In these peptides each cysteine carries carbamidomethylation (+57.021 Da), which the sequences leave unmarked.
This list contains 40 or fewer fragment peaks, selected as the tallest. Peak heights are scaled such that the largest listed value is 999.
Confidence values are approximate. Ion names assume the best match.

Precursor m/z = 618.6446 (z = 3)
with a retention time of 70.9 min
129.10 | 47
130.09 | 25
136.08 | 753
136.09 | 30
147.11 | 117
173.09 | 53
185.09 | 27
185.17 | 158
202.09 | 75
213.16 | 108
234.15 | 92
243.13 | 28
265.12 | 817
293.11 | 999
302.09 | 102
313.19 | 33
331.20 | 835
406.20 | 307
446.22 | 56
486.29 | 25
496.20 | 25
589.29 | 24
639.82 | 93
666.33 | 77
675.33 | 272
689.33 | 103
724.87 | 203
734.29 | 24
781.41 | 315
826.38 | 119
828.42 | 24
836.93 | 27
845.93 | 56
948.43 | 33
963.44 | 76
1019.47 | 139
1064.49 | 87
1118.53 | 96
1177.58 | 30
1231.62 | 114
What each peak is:
129.10: y1-H2O
130.09: y1-NH3
136.08: immonium Y
147.11: y1
173.09: internal AT
185.09: internal PS
185.17: internal LV-CO
213.16: internal LV
234.15: y2
243.13: internal EL
265.12: a2
293.11: b2
313.19: y3-H2O
331.20: y3
406.20: b3
446.22: y4
496.20: internal HGWD
589.29: y10^2
639.82: y11^2
666.33: y12-H2O^2
675.33: y12^2
689.33: y6
724.87: y13^2
781.41: y14^2
826.38: y7
836.93: y15-H2O^2
845.93: y15^2
963.44: y8
1064.49: y9
1177.58: y10
Possible sequences:
1) YELVATITHHGWDPSK (99%)
PTMs: none | Backbone bonds with an ion: 14 of 15 | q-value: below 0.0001 | Neutral mass: 1852.912 Da

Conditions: The sample originates from Arabidopsis thaliana. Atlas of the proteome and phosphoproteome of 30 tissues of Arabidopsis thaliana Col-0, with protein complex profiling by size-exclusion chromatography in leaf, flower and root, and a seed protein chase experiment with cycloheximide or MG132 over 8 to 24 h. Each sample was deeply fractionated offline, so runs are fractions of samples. Experimental condition: strain: Columbia-0; genotype: wild type. The digest was prepared with trypsin. Fragment spectra were generated by HCD and measured on Q Exactive HF.